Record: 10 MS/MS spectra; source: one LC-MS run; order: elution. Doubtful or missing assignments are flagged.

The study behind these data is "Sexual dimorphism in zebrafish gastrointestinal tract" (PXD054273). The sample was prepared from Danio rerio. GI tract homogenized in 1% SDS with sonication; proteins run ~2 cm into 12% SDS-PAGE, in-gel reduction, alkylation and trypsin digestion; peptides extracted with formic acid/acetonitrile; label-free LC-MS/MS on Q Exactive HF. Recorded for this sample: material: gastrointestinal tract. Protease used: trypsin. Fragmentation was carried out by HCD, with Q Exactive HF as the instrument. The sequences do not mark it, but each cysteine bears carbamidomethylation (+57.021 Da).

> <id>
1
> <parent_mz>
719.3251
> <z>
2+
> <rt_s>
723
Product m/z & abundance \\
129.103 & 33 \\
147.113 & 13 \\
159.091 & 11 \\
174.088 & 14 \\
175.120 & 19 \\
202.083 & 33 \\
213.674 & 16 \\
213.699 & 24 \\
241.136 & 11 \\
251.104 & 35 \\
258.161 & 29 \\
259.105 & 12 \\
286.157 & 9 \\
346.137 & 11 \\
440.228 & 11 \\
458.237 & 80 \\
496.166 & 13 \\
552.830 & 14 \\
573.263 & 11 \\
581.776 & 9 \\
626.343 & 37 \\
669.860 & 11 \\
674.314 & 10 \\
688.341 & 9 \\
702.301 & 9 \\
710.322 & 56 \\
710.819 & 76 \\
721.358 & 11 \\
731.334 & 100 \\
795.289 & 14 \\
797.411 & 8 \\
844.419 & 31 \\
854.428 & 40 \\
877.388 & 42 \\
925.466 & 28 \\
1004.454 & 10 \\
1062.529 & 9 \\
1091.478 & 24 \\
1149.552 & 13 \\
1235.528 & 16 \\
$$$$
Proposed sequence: QCSHAGGNPPAWR - 99%
Peaks accounted for: 159.091 is immonium W; 175.120 is y_1+; 496.166 is b_4-NH3+; 626.343 is y_5+; 710.322 is parent-H2O++; 710.819 is parent-NH3++; 795.289 is b_8-NH3+; 797.411 is y_7+; 854.428 is y_8+; 925.466 is y_9+; 1062.529 is y_10+; 1149.552 is y_11+

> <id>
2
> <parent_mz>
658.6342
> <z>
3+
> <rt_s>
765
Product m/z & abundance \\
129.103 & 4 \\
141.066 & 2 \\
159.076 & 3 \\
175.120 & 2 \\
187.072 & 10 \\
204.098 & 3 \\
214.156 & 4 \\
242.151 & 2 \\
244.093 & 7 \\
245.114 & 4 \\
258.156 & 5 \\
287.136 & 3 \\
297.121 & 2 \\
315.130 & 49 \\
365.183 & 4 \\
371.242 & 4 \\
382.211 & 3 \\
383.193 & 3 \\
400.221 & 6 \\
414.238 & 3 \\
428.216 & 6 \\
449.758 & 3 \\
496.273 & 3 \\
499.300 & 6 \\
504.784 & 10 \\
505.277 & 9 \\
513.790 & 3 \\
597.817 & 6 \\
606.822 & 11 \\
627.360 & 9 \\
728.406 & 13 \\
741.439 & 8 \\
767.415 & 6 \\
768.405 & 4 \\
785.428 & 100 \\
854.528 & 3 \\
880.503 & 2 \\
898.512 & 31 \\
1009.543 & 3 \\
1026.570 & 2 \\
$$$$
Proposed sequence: KDTVECSVEDKGNSSYR - 60%; or another sequence or form - 40%
Peaks accounted for: 175.120 is y_1+

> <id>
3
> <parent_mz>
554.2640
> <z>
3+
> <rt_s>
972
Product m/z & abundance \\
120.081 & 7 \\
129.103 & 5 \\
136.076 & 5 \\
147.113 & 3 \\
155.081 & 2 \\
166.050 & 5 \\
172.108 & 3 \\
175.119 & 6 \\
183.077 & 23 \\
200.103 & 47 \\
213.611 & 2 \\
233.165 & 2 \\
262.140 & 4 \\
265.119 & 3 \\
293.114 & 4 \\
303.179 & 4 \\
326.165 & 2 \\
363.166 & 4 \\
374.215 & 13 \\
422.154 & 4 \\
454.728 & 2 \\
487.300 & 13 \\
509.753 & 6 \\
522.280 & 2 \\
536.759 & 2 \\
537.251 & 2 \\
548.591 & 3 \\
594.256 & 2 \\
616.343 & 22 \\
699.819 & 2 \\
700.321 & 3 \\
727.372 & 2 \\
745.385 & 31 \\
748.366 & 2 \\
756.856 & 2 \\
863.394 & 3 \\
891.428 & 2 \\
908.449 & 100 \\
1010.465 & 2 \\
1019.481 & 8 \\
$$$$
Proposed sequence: KQQHEFDNCVLDK - 90%
Peaks accounted for: 120.081 is immonium F; 129.103 is y_1-H2O+; 147.113 is y_1+; 262.140 is y_2+; 326.165 is b_5++; 522.280 is b_4+; 548.591 is parent-NH3+++; 700.321 is b_11++; 748.366 is y_6+; 863.394 is y_7+; 1010.465 is y_8+
Another precursor seems to contribute: AQYEEIAQR (2+), giving 175.119 is y_1+; 200.103 is b_2+; 303.179 is y_2+; 363.166 is b_3+; 374.215 is y_3+; 487.300 is y_4+; 616.343 is y_5+; 745.385 is y_6+; 908.449 is y_7+

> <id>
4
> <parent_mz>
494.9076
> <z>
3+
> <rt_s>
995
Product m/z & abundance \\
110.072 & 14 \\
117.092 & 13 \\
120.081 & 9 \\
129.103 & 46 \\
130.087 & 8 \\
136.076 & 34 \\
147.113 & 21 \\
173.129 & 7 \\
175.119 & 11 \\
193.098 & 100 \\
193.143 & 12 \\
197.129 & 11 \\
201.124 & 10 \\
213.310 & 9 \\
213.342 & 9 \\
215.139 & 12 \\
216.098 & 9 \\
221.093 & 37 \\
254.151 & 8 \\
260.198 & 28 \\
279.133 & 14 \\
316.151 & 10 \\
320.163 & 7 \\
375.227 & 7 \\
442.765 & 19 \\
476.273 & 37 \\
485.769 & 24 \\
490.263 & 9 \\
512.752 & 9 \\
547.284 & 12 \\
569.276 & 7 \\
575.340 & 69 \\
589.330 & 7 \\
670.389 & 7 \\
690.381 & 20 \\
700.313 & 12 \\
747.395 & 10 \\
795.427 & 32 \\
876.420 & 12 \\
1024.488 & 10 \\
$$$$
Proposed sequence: NESKPVQMM[Oxidation]FQK - 85%; or another sequence or form - 15%
Peaks accounted for: 120.081 is immonium F; 129.103 is y_1-H2O+; 130.087 is y_1-NH3+; 147.113 is y_1+; 216.098 is a_2+; 512.752 is y_8++; 569.276 is y_4+; 700.313 is y_5+; 1024.488 is y_8+

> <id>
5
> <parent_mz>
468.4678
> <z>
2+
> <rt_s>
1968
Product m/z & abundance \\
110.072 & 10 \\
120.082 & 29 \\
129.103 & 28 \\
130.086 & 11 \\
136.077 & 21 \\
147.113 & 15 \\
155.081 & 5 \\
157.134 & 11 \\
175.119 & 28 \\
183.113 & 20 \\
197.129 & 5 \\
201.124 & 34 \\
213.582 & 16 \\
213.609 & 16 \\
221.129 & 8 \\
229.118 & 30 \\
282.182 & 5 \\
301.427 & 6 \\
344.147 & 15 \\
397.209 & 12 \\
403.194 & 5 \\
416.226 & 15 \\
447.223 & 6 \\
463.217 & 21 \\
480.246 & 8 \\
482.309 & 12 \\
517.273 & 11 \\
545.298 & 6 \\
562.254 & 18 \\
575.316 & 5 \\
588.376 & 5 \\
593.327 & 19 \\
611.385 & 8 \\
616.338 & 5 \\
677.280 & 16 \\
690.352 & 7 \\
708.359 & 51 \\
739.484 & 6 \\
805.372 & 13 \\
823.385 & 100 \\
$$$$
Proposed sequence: none found

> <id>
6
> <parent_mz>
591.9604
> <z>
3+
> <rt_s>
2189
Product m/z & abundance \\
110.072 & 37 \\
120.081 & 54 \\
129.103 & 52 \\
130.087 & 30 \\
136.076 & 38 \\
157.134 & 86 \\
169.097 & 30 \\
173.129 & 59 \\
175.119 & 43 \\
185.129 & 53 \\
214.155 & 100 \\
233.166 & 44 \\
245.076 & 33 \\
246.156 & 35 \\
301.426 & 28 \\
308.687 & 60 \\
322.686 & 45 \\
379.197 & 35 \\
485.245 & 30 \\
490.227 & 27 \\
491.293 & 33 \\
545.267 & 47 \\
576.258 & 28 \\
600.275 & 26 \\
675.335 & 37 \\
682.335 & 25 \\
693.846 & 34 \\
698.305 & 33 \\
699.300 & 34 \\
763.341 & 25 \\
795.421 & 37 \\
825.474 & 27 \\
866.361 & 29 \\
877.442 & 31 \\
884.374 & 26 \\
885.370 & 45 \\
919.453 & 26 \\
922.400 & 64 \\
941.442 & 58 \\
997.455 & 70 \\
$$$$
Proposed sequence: LMHQTALLGTAM[Oxidation]EDAR - 90%
Peaks accounted for: 110.072 is immonium H; 175.119 is y_1+; 246.156 is y_2+; 490.227 is y_4+; 682.335 is b_6+; 795.421 is b_7+; 866.361 is y_8+

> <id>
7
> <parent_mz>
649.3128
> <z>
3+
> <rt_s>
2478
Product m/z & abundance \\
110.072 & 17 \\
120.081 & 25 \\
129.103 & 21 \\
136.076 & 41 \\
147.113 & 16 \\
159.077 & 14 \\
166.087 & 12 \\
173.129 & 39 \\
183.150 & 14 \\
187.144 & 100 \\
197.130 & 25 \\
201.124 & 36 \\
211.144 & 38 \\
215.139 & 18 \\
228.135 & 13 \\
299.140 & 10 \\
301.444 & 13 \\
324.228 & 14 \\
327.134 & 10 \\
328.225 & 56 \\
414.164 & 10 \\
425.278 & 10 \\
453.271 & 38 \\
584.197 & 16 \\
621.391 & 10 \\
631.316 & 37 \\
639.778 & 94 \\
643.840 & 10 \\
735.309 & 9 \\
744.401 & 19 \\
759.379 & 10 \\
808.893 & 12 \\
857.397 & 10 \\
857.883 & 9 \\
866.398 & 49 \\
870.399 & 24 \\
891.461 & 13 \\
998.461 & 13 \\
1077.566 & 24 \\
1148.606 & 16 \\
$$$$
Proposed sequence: TIDSDEHASVFLSNGPTR - 90%
Peaks accounted for: 110.072 is immonium H; 120.081 is immonium F; 187.144 is a_2+; 197.130 is b_2-H2O+; 215.139 is b_2+; 631.316 is y_6+; 744.401 is y_7+; 808.893 is y_15++; 857.397 is y_16-H2O++; 857.883 is y_16-NH3++; 866.398 is y_16++; 891.461 is y_8+; 1077.566 is y_10+; 1148.606 is y_11+

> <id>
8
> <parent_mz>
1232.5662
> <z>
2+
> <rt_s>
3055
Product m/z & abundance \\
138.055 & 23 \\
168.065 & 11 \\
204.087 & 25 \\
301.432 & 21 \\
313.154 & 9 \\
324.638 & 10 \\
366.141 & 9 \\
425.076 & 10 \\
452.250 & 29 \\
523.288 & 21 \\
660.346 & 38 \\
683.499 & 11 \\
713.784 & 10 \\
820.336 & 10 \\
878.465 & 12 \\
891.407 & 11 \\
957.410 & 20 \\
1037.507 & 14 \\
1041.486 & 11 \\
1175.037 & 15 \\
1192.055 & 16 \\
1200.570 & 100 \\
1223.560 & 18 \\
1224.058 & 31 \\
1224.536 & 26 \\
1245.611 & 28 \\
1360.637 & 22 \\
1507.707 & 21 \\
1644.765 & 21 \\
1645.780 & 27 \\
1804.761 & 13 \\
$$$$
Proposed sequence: DQM[Oxidation]SQTLHFDGAESQIHAGFTK - 90%
Peaks accounted for: 452.250 is y_4+; 523.288 is y_5+; 660.346 is y_6+; 820.336 is b_7+; 957.410 is b_8+; 1037.507 is y_19++; 1175.037 is y_21++; 1223.560 is parent-H2O++; 1224.058 is parent-NH3++; 1245.611 is y_12+; 1360.637 is y_13+; 1507.707 is y_14+; 1644.765 is y_15+; 1645.780 is y_15+ M+1; 1804.761 is b_16+

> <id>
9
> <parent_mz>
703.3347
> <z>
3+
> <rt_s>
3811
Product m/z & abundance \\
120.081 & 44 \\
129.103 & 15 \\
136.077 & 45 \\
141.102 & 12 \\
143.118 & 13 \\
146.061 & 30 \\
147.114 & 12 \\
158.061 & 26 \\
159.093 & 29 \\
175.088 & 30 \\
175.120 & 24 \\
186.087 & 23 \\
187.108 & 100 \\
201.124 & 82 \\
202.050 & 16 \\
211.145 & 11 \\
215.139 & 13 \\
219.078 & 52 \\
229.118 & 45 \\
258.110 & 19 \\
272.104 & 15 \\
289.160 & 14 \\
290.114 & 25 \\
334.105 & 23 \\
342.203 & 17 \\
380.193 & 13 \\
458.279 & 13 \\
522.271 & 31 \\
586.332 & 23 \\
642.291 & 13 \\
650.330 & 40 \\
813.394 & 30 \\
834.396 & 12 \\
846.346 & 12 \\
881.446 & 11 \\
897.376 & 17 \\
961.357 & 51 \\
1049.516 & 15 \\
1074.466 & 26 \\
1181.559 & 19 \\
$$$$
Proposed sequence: DLLVSHDTWNNYQSM[Oxidation]LR - 99%
Peaks accounted for: 136.077 is immonium Y; 159.093 is immonium W; 175.120 is y_1+; 201.124 is a_2+; 229.118 is b_2+; 342.203 is b_3+; 522.271 is y_4+; 586.332 is y_5-CH4SO+; 650.330 is y_5+; 813.394 is y_6+; 1181.559 is b_10+

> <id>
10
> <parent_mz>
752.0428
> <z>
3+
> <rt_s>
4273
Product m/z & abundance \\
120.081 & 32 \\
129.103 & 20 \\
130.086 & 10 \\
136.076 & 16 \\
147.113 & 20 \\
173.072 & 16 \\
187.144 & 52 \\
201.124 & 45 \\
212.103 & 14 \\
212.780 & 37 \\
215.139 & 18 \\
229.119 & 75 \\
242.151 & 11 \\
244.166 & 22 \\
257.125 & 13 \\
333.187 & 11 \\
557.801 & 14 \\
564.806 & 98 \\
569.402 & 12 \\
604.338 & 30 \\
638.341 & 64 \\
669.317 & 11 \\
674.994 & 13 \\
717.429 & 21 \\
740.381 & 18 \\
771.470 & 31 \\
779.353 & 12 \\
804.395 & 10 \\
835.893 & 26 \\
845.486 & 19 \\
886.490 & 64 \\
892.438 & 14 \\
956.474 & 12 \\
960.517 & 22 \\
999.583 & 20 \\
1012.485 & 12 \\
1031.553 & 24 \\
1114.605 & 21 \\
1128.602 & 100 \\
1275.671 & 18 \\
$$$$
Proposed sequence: TLQQILEAEKEM[Oxidation]HGAEWPK - 90%
Peaks accounted for: 129.103 is y_1-H2O+; 130.086 is y_1-NH3+; 147.113 is y_1+; 187.144 is a_2+; 215.139 is b_2+; 244.166 is y_2+; 779.353 is y_13++; 804.395 is b_14-NH3++; 835.893 is y_14++; 892.438 is y_15++; 956.474 is y_16++
Another precursor seems to contribute: VEFPADQLSALTGR (2+), giving 229.119 is b_2+; 333.187 is y_3+; 604.338 is y_6+; 717.429 is y_7+; 845.486 is y_8+; 960.517 is y_9+; 1031.553 is y_10+; 1128.602 is y_11+; 1275.671 is y_12+